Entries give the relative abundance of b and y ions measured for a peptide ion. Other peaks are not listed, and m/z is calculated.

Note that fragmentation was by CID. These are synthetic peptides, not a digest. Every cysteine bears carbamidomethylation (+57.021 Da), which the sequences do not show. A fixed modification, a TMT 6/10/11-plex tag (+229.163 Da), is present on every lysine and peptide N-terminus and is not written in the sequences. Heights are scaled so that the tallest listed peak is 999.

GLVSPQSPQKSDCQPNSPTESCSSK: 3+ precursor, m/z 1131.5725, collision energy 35
-----
376.28   50 y1
399.20   10 y5^2+
400.28   160 b2
463.31   60 y2
499.34   270 b3
550.34   80 y3
562.78   40 y8^2+
586.38   310 b4
710.37   70 y4
711.84   80 y11^2+
740.95   110 b10^2+
775.87   40 y12^2+
784.46   120 b11^2+
797.40   250 y5
811.49   130 b6
841.98   999 b12^2+
855.88   10 y13^2+
898.52   160 b7
921.99   90 b13^2+
926.45   130 y6
986.02   719 b14^2+
995.57   30 b8
1027.49   30 y7
1034.55   40 b15^2+
1091.57   240 b16^2+
1123.63   10 b9
1124.55   100 y8
1135.54   20 y16^2+
1211.58   190 y9
1234.14   10 b19^2+
1248.10   310 y18^2+
1291.61   160 y19^2+
1298.66   190 b20^2+
1325.62   70 y10
1342.17   50 b21^2+
1404.17   599 y21^2+
1422.67   579 y11
1447.69   440 y22^2+
1465.70   60 b23^2+
1480.89   30 b10
1497.22   100 y23^2+
1509.22   10 b24^2+
1550.73   50 y12
1553.76   20 y24^2+
1682.95   40 b12
1710.76   290 y13
1825.79   20 y14
1842.98   10 b13
1912.82   20 y15
1971.04   60 b14
-----

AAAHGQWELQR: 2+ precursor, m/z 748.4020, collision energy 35
-----
301.21   410 b1
303.18   50 y2
372.24   519 b2
383.21   110 b6^2+
416.26   440 y3
443.28   699 b3
458.74   20 y7^2+
476.25   100 b7^2+
527.26   110 y8^2+
540.77   529 b8^2+
545.30   150 y4
562.78   30 y9^2+
580.34   470 b4
597.32   320 b9^2+
598.30   90 y10^2+
637.36   150 b5
661.35   270 b10^2+
731.38   320 y5
765.42   300 b6
859.44   130 y6
916.46   999 y7
951.50   180 b7
1053.52   939 y8
1080.54   629 b8
1124.56   569 y9
1193.63   190 b9
1195.60   539 y10
1321.69   320 b10
-----

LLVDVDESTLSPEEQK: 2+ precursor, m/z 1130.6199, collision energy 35
-----
343.25   100 b1
376.28   90 y1
456.34   280 b2
504.33   150 y2
555.41   200 b3
633.38   170 y3
670.43   879 b4
746.37   80 y11^2+
762.42   40 y4
769.50   230 b5
859.47   999 y5
884.53   799 b6
946.50   929 y6
1013.57   400 b7
1059.59   240 y7
1100.60   200 b8
1160.64   260 y8
1201.65   140 b9
1247.67   360 y9
1314.74   300 b10
1376.71   599 y10
1401.77   569 b11
1491.74   350 y11
1498.82   10 b12
1590.81   569 y12
1627.86   80 b13
1705.83   280 y13
1756.91   80 b14
1804.90   130 y14
1884.96   70 b15
1917.99   90 y15
-----

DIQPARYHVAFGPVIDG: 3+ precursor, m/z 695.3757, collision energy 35
-----
304.15   39 y3
345.20   39 b1
455.77   39 b6^2+
500.27   59 y5
537.30   20 b7^2+
557.29   78 y6
586.34   59 b3
605.83   157 b8^2+
655.36   353 b9^2+
683.39   20 b4
704.36   39 y7
764.42   764 b11^2+
775.40   59 y8
792.93   823 b12^2+
841.45   39 b13^2+
890.99   999 b14^2+
947.53   137 b15^2+
-----

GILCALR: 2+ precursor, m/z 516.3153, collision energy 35
-----
175.12   440 y1
287.19   100 b1
288.20   70 y2
359.24   30 y3
373.22   70 y6^2+
400.28   260 b2
632.35   989 y5
673.39   100 b4
744.43   480 b5
745.44   999 y6
857.51   200 b6
-----

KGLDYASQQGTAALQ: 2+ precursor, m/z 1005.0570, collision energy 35
-----
587.43   30 b1
661.38   30 b8^2+
688.36   10 y7
725.41   120 b9^2+
753.92   60 b10^2+
757.53   30 b3
804.44   220 b11^2+
816.42   20 y8
839.96   440 b12^2+
872.56   210 b4
875.48   999 b13^2+
903.45   10 y9
932.02   659 b14^2+
974.49   20 y10
1035.62   30 b5
1106.66   60 b6
1137.55   20 y11
1193.69   20 b7
1321.75   50 b8
1449.81   40 b9
1506.83   10 b10
1607.88   10 b11
-----

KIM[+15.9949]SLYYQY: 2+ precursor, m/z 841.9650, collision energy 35
-----
310.14   35 y2
467.79   59 b4^2+
473.20   35 y3
524.34   212 b5^2+
587.43   71 b1
605.87   470 b6^2+
636.27   24 y4
687.40   482 b7^2+
700.51   71 b2
751.43   999 b8^2+
847.55   24 b3
934.58   24 b4
983.42   59 y7
1047.66   118 b5
1210.73   200 b6
1373.79   141 b7
-----

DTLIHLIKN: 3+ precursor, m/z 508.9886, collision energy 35
-----
345.20   53 b1
358.75   27 y4^2+
405.24   999 b5^2+
427.28   213 y5^2+
461.78   746 b6^2+
490.32   426 y2
518.32   80 b7^2+
559.33   107 b3
590.88   53 y8^2+
603.40   546 y3
672.41   519 b4
716.49   266 y4
809.47   80 b5
853.55   13 y5
-----

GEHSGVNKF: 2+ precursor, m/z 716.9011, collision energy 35
-----
287.19   174 b1
397.24   11 y5^2+
416.23   999 b2
455.73   22 b7^2+
509.29   109 y7^2+
523.34   293 y2
553.29   652 b3
573.81   33 y8^2+
634.36   836 b8^2+
637.39   739 y3
640.33   586 b4
697.35   239 b5
736.46   130 y4
793.48   717 y5
796.42   391 b6
880.51   945 y6
910.46   271 b7
1017.57   879 y7
1146.61   65 y8
-----

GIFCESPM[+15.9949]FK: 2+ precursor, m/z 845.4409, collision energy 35
-----
287.19   138 b1
376.28   340 y1
400.28   456 b2
427.74   7 y5^2+
492.26   14 y6^2+
523.34   290 y2
547.34   376 b3
645.81   7 y8^2+
670.38   65 y3
702.35   87 y9^2+
707.37   282 b4
767.43   724 y4
836.42   999 b5
854.46   340 y5
923.45   717 b6
983.51   159 y6
1020.50   65 b7
1143.54   217 y7
1167.54   87 b8
1290.61   326 y8
1314.61   203 b9
1403.69   51 y9
-----

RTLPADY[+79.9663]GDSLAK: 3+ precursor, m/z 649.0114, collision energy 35
-----
244.16   40 b2^2+
300.71   130 b3^2+
349.23   50 b4^2+
376.28   380 y1
384.75   140 b5^2+
386.27   40 b1
442.26   999 b6^2+
447.31   789 y2
487.32   40 b2
531.76   10 y7^2+
560.40   210 y3
563.78   100 b7^2+
589.27   10 y8^2+
592.29   110 b8^2+
600.40   470 b3
624.79   20 y9^2+
673.32   569 y10^2+
693.32   250 b10^2+
729.86   30 y11^2+
749.86   110 b11^2+
762.46   80 y5
768.49   50 b5
780.38   10 y12^2+
785.38   250 b12^2+
819.48   100 y6
883.52   50 b6
1062.51   210 y7
1177.53   50 y8
1248.57   10 y9
1298.60   20 b9
1345.62   60 y10
-----

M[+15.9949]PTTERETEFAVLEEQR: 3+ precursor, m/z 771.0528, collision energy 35
-----
303.18   428 y2
337.68   10 y5^2+
377.21   102 b1
432.22   194 y3
474.26   41 b2
481.25   31 b6^2+
496.26   10 y8^2+
545.77   41 b7^2+
561.26   92 y4
575.31   20 b3
596.30   20 b8^2+
611.31   41 y10^2+
660.82   214 b9^2+
674.35   153 y5
675.83   61 y11^2+
676.35   51 b4
734.35   41 b10^2+
753.88   285 y12^2+
773.42   41 y6
805.40   102 b5
818.40   51 y13^2+
819.41   255 b12^2+
844.45   377 y7
868.93   112 y14^2+
875.95   194 b13^2+
919.45   31 y15^2+
940.47   387 b14^2+
961.50   20 b6
967.98   999 y16^2+
991.52   306 y8
1004.99   795 b15^2+
1069.02   71 b16^2+
1120.56   41 y9
1221.61   61 y10
1350.65   61 y11
-----